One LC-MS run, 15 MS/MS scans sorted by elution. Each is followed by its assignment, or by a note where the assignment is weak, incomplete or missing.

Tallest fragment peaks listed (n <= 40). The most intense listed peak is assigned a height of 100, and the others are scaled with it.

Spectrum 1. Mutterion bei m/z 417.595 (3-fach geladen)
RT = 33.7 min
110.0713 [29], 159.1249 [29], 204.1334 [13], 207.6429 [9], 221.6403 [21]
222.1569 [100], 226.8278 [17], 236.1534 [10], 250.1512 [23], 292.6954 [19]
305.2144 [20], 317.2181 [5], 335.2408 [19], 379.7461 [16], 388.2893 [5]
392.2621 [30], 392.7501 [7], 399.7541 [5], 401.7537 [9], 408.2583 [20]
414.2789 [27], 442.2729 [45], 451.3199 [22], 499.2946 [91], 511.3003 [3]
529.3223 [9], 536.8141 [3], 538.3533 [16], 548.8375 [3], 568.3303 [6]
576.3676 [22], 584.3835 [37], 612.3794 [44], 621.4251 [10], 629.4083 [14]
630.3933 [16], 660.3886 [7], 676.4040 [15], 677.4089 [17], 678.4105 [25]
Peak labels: 451.3199 (y1), 538.3533 (y2), 499.2946 (b4), 612.3794 (b5), 584.3835 (a5), 305.2144 (whole tag)
First choice: (ac)-MVIILTSK(tmtpro) [50%]

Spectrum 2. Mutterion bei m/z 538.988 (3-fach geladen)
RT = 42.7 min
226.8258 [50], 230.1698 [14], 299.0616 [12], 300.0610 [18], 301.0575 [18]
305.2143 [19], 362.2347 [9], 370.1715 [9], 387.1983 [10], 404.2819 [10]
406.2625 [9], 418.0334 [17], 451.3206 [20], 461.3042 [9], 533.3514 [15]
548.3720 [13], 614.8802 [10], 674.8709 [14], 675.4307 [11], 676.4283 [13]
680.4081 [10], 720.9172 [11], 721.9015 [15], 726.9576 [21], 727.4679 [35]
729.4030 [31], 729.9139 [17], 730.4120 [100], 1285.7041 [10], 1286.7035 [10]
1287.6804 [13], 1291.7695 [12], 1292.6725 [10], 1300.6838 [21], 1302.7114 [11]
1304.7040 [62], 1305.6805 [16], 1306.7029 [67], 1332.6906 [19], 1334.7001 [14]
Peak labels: 387.1983 (y3), 406.2625 (b1), 533.3514 (b4++), 614.8802 (b5++), 720.9172 (b7++), 370.1715 (y3-NH3), 305.2143 (whole tag)
First choice: (tmtpro)-TLK(tmtpro)NYPDR [65%]

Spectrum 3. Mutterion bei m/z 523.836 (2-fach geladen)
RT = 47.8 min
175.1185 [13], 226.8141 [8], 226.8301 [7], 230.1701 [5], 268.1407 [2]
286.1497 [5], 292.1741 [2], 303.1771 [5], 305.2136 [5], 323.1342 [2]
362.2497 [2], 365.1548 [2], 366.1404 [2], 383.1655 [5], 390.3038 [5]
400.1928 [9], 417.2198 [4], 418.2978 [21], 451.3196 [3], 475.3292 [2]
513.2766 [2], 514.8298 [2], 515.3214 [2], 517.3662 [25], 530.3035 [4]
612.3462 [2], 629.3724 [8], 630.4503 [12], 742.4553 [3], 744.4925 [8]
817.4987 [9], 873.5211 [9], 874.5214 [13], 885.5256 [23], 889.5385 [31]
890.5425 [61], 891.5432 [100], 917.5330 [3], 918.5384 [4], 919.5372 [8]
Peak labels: 175.1185 (y1), 303.1771 (y2), 629.3724 (y6), 418.2978 (b1), 744.4925 (b5), 286.1497 (y2-NH3), 612.3462 (y6-NH3), 390.3038 (a1), 514.8298 (prec-H2O++), 305.2136 (whole tag)
First choice: (tmtpro)-LGGIVQR [80%]

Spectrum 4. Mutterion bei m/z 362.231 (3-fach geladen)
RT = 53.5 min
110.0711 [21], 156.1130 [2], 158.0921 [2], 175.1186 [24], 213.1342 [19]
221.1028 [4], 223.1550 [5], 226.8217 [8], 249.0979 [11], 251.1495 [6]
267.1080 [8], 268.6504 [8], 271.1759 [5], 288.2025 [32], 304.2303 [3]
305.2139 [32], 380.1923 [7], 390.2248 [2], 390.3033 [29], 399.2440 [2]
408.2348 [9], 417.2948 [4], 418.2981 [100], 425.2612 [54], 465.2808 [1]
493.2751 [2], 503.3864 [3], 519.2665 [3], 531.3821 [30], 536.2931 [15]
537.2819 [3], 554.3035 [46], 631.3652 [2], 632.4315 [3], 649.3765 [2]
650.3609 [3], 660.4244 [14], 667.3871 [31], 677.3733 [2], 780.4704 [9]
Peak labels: 175.1186 (y1), 288.2025 (y2), 667.3871 (y7), 418.2981 (b1), 158.0921 (y1-NH3), 271.1759 (y2-NH3), 650.3609 (y7-NH3), 390.3033 (a1), 380.1923 (int PGAGP), 493.2751 (int PGAGPL), 305.2139 (whole tag)
First choice: (tmtpro)-LPGAGPLR [50%]

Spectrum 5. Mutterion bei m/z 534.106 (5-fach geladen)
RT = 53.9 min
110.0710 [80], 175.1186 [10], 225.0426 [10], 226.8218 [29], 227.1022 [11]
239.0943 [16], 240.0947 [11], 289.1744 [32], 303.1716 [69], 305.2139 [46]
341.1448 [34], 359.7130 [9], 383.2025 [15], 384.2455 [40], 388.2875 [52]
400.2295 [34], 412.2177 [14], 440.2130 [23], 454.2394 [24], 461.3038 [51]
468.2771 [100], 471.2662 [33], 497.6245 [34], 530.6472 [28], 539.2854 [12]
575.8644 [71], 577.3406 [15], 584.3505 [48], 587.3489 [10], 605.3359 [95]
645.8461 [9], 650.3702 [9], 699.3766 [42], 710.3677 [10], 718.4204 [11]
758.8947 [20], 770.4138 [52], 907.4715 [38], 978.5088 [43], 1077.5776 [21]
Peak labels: 175.1186 (y1), 400.2295 (y3), 471.2662 (y4), 584.3505 (y5), 699.3766 (y6), 770.4138 (y7), 907.4715 (y8), 454.2394 (y8++), 978.5088 (y9), 1077.5776 (y10), 645.8461 (y12++), 710.3677 (y13++), 758.8947 (y14++), 650.3702 (y15+++), 468.2771 (b1), 605.3359 (b2), 718.4204 (b3), 359.7130 (b3++), 575.8644 (b4++), 384.2455 (b4+++), 497.6245 (b7+++), 530.6472 (b8+++), 587.3489 (b10+++), 383.2025 (y3-NH3), 577.3406 (a2), 227.1022 (int PE), 341.1448 (int PEN), 440.2130 (int PENV), 539.2854 (int PENVV), 110.0710 (Imm-H), 305.2139 (whole tag)
First choice: (tmtpro)-YHIK(tmtpro)PENVVAHADIAPQR [99%]

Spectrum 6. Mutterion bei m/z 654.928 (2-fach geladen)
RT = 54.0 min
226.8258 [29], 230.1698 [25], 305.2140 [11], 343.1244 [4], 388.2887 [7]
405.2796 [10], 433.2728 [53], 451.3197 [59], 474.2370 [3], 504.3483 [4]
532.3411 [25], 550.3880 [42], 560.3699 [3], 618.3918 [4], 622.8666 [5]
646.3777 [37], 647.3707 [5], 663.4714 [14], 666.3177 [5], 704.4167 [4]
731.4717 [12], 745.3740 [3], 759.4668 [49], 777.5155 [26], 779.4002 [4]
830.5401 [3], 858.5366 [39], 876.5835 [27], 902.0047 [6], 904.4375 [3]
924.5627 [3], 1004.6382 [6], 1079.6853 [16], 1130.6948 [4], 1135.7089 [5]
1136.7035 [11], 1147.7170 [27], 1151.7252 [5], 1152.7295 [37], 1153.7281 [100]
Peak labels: -
First choice: unassigned

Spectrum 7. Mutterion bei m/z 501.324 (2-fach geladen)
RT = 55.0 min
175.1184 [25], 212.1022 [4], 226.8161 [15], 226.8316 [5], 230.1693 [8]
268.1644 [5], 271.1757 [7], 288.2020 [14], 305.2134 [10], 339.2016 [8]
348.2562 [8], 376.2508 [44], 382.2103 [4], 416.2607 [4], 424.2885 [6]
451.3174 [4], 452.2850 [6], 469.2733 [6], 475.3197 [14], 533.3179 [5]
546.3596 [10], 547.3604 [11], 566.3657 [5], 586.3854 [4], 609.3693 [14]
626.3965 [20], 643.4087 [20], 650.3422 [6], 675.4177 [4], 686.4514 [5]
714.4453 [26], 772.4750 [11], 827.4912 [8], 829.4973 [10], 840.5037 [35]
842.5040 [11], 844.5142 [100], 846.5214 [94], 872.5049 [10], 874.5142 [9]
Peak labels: 175.1184 (y1), 288.2020 (y2), 416.2607 (y4), 626.3965 (y6), 376.2508 (b1), 586.3854 (b3), 643.4087 (b4), 714.4453 (b5), 271.1757 (y2-NH3), 609.3693 (y6-NH3), 348.2562 (a1), 686.4514 (a5), 268.1644 (int PLG), 339.2016 (int PLGA), 452.2850 (int PLGAL), 305.2134 (whole tag)
First choice: (tmtpro)-APLGALR [75%]

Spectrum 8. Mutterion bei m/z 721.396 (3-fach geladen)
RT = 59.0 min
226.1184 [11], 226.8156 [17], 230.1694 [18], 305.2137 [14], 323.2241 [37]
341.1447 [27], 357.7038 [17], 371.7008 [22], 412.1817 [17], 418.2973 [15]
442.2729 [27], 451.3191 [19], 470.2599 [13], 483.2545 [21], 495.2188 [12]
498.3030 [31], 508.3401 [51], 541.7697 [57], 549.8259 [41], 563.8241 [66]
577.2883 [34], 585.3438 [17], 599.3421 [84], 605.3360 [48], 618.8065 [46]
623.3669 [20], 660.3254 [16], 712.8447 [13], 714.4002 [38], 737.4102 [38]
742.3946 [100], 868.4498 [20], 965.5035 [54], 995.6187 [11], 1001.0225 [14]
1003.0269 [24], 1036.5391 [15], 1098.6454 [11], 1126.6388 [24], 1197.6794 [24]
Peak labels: -
First choice: unassigned

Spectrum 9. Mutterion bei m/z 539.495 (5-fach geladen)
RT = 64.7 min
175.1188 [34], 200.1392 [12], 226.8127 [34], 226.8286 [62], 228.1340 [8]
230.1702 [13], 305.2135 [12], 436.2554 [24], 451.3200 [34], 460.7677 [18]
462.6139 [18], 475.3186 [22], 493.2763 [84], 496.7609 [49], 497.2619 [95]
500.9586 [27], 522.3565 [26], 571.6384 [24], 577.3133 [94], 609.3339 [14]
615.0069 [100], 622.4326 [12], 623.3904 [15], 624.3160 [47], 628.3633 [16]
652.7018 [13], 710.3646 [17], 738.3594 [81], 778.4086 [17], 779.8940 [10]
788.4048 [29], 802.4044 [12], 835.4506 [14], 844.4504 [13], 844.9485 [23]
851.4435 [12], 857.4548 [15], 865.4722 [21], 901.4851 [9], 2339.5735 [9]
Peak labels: 175.1188 (y1), 462.6139 (y9+++), 500.9586 (y10+++), 865.4722 (y12++), 577.3133 (y12+++), 615.0069 (y13+++), 652.7018 (y14+++), 436.2554 (b1), 493.2763 (b2), 624.3160 (b3), 738.3594 (b4), 851.4435 (b5), 628.3633 (y8-NH3++), 710.3646 (a4), 200.1392 (int NI-CO), 228.1340 (int NI), 305.2135 (whole tag)
First choice: (tmtpro)-MGMNIINDDITGRVHK(tmtpro)DR [98%]

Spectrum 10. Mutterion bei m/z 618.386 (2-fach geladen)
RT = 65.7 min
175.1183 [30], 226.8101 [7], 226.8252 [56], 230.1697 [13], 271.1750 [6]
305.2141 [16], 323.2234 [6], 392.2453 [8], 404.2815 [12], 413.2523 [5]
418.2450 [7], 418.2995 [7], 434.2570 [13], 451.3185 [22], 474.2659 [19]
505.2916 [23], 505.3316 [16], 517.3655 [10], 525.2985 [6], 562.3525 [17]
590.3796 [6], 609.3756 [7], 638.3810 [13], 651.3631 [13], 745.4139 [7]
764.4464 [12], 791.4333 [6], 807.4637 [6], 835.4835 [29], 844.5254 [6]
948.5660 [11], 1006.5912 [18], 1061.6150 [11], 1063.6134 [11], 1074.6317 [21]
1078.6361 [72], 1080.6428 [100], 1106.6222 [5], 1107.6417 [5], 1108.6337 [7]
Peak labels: 175.1183 (y1), 844.5254 (y8), 392.2453 (b1), 651.3631 (b4), 764.4464 (b5), 835.4835 (b6), 948.5660 (b7), 271.1750 (y2-NH3), 609.3756 (prec-H2O++), 305.2141 (whole tag)
First choice: (tmtpro)-STTGLALLR [90%]

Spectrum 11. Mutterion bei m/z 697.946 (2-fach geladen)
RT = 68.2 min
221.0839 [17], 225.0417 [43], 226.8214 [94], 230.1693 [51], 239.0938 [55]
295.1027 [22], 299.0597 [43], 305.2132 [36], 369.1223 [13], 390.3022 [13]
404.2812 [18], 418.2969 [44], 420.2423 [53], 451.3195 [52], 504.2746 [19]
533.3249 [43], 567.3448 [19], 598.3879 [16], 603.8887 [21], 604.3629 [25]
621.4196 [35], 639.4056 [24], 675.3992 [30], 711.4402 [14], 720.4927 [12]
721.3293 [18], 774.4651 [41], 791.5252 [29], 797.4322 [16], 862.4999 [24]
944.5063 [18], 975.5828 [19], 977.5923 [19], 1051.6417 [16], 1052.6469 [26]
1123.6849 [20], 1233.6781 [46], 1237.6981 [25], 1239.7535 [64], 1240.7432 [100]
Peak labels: 621.4196 (y3), 720.4927 (y4), 791.5252 (y5), 977.5923 (y7), 418.2969 (b1), 604.3629 (b3), 675.3992 (b4), 774.4651 (b5), 603.8887 (b6++), 639.4056 (b7++), 390.3022 (a1), 305.2132 (whole tag)
First choice: (tmtpro)-IADAVK(tmtpro)AV [85%]

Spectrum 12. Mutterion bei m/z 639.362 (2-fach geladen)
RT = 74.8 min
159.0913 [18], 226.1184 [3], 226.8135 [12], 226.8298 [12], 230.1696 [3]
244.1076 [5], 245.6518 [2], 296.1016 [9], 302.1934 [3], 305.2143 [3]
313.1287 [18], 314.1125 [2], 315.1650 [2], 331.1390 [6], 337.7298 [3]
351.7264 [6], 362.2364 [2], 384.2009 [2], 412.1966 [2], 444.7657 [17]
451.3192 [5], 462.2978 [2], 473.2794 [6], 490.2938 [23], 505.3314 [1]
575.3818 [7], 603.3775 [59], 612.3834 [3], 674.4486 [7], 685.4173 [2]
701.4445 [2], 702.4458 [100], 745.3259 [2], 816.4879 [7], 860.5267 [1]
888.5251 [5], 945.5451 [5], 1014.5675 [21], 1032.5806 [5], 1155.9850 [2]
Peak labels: 362.2364 (b1), 490.2938 (b2), 603.3775 (b3), 702.4458 (b4), 888.5251 (b5), 945.5451 (b6), 1032.5806 (b7), 315.1650 (y4-H2O), 685.4173 (b4-NH3), 1014.5675 (b7-H2O), 462.2978 (a2), 575.3818 (a3), 674.4486 (a4), 860.5267 (a5), 244.1076 (int WG), 313.1287 (int WGS-H2O), 331.1390 (int WGS), 159.0913 (Imm-W), 305.2143 (whole tag)
First choice: (tmtpro)-GQLVWGSVAG [95%]

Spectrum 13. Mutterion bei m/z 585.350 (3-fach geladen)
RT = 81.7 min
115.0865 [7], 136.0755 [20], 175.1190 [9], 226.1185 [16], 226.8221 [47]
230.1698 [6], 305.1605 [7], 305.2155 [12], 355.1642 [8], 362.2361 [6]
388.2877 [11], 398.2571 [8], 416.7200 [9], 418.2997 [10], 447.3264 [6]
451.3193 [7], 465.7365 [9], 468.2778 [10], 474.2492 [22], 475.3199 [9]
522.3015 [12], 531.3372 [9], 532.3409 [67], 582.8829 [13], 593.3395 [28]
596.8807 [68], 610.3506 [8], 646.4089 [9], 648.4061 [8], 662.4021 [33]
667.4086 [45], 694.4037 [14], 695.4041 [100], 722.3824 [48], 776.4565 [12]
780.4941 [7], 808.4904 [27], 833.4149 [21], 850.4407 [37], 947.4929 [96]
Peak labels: 418.2997 (b1), 646.4089 (b3), 596.8807 (b5++), 662.4021 (b6++), 776.4565 (b8++), 305.2155 (whole tag)
First choice: (tmtpro)-LIDNK(tmtpro)MVELA [65%]
Apparently also in the isolation window: (tmtpro)-GIGYLPQEASIFR (3+, m/z 585.66): 175.1190 (y1), 475.3199 (b2), 522.3015 (y4), 532.3409 (b3), 593.3395 (y5), 695.4041 (b4), 722.3824 (y6), 808.4904 (b5), 850.4407 (y7), 947.4929 (y8)

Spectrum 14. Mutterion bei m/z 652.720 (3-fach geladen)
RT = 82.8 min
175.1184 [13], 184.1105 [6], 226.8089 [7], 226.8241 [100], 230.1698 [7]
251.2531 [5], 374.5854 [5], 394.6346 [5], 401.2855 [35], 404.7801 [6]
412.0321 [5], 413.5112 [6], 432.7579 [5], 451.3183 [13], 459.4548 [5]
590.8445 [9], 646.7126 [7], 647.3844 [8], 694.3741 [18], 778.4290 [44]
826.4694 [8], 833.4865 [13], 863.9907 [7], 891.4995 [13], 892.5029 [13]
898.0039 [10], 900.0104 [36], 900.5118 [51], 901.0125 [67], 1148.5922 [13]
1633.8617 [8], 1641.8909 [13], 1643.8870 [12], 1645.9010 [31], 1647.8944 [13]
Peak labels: 175.1184 (y1), 401.2855 (y3), 833.4865 (y7), 1148.5922 (y10), 404.7801 (b2++), 590.8445 (b6++), 647.3844 (b7++), 778.4290 (b9++), 646.7126 (prec-H2O+++)
First choice: (tmtpro)-AK(tmtpro)GEEGLFDLLR [80%]

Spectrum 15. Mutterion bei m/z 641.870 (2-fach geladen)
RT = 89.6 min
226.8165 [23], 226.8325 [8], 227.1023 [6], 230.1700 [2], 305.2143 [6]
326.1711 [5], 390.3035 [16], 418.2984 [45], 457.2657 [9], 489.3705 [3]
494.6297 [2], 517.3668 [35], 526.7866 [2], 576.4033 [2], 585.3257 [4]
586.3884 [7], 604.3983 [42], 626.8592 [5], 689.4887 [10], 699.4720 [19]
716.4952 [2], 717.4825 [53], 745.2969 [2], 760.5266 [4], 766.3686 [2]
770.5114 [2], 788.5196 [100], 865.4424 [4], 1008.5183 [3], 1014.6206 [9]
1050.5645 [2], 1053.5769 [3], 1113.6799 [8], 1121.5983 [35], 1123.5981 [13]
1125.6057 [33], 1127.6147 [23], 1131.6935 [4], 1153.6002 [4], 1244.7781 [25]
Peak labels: 766.3686 (y6), 865.4424 (y7), 418.2984 (b1), 517.3668 (b2), 604.3983 (b3), 717.4825 (b4), 586.3884 (b3-H2O), 699.4720 (b4-H2O), 390.3035 (a1), 489.3705 (a2), 576.4033 (a3), 689.4887 (a4), 305.2143 (whole tag)
First choice: (tmtpro)-LVSIEDFR [50%]

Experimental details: For digestion, trypsin was used. The mass spectrometer was Orbitrap Fusion Lumos.